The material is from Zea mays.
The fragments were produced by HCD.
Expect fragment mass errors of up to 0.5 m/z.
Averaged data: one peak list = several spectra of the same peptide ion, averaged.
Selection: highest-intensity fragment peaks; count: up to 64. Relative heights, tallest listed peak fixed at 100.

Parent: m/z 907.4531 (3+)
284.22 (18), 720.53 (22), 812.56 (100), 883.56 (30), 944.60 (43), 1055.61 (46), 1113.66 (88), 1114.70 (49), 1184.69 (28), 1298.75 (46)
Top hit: LEGDSATIQVYEETAGLMVNDPVLR 60%
Annotated peaks: 812.56 y7 | 1113.66 y10 | 1114.70 y10 13C | 1184.69 y11